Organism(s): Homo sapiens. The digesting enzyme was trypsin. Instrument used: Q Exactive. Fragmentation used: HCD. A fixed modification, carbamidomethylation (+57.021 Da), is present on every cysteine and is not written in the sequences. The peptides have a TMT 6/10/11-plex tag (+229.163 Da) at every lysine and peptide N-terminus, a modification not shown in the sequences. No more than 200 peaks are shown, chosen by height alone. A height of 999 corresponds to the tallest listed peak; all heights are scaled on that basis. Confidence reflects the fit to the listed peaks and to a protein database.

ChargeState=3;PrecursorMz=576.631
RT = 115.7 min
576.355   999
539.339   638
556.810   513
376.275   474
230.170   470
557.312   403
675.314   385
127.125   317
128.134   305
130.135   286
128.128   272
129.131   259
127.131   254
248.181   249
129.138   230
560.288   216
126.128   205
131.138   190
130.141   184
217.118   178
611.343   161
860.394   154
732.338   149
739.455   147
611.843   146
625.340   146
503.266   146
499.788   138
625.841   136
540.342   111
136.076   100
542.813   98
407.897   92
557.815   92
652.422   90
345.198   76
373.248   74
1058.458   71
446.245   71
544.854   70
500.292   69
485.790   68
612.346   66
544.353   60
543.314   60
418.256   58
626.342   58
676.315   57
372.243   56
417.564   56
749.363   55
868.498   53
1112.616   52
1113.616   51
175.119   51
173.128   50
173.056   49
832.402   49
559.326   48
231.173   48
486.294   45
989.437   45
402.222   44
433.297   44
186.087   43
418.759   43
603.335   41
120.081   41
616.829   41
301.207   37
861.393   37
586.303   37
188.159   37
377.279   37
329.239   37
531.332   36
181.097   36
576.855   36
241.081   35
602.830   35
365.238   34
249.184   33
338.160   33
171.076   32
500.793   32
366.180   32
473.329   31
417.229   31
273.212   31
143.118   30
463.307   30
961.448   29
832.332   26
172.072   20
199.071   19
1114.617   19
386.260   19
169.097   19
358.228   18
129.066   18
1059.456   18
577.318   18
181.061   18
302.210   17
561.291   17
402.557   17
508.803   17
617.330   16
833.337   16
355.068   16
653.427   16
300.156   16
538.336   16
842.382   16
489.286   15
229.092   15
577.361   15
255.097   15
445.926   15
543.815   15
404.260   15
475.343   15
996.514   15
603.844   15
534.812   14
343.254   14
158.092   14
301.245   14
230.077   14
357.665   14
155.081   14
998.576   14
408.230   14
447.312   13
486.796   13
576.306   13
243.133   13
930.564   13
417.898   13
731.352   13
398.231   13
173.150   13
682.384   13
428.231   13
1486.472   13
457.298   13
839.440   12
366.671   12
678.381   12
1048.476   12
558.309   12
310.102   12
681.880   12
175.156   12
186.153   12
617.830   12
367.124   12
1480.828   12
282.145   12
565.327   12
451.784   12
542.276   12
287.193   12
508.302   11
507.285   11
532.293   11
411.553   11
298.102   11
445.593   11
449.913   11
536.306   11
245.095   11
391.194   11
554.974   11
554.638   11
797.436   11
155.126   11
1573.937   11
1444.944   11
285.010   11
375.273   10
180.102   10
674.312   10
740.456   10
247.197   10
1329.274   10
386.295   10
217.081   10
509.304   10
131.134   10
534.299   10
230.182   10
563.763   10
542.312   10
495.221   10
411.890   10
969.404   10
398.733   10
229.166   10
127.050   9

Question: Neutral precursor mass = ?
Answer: 1726.871 Da, calculated as (m/z − 1.00728) × 3.

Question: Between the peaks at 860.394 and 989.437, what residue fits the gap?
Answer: A gap of 129.043 fits glutamate (E), residue mass 129.043.

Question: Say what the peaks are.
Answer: y1 +K = 376.275, y2 +Y = 539.339, y3 +L = 652.422, y4 +S = 739.455, y5 +E = 868.498, b1 +D = 345.198, b2 +T = 446.245, b3 +G = 503.266, b4 +G = 560.288, b5 +D = 675.314, b6 +G = 732.338, b7 +Q = 860.394, b8 +E = 989.437, b2-H2O = 428.231, b4-H2O = 542.276, b7-H2O = 842.382, b9-H2O = 1058.458, a4 = 532.293, a7 = 832.402, a8 = 961.448, GQ-CO internal = 158.092, GD internal = 173.056, GQ internal = 186.087, ES-H2O internal = 199.071, ES internal = 217.081, GGD internal = 230.077, imm Y = 136.076, intact tag = 230.170, reporter ion = 126.128, reporter ion = 127.125, reporter ion = 127.131, reporter ion = 128.128, reporter ion = 128.134, reporter ion = 129.131, reporter ion = 129.138, reporter ion = 130.135, reporter ion = 130.141, reporter ion = 131.134, reporter ion = 131.138, intact tag isotope = 231.173, y1 isotope = 377.279, y2 isotope = 540.342, b4 isotope = 561.291, y3 isotope = 653.427, b5 isotope = 676.315, y4 isotope = 740.456, b7 isotope = 861.393, b9-H2O isotope = 1059.456

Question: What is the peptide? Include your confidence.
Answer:
1. DTGGDGQESLYK: 0.99